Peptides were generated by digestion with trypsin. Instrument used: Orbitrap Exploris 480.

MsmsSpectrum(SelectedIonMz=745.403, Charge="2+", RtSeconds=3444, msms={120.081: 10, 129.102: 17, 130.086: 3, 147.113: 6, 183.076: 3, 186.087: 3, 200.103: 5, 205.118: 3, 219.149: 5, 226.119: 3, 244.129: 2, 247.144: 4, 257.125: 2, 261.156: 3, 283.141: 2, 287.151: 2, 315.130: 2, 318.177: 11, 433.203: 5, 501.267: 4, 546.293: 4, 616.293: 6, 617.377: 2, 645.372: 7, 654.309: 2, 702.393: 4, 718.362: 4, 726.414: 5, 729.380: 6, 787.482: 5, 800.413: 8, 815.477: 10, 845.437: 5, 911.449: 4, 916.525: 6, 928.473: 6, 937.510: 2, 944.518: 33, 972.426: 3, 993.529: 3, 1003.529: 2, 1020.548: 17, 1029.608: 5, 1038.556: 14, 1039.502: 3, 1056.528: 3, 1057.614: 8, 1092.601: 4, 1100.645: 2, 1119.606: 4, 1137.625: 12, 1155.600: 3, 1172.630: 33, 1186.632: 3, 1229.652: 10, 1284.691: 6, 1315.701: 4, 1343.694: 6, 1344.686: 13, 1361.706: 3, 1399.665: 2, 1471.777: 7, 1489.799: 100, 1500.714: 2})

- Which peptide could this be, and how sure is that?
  {"FREIVGLEIDGNK": "99%"}

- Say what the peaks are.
  y1 147.113, y2 261.156, y3 318.177, y4 433.203, y8 845.437, y11 1186.632, b5 645.372, b6 702.393, b7 815.477, b8 944.518, b10 1172.630, b11 1229.652, b12 1343.694, y1-H2O 129.102, y1-NH3 130.086, y2-NH3 244.129, b2-NH3 287.151, b10-NH3 1155.600, a5 617.377, a7 787.482, a8 916.525, a12 1315.701, parent 1489.799, imm. F 120.081

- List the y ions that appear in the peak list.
  y1, y2, y3, y4, y8 and y11.

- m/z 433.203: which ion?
  At m/z 433.203: y4, corresponding to the last 4 residues (DGNK), charge 1+.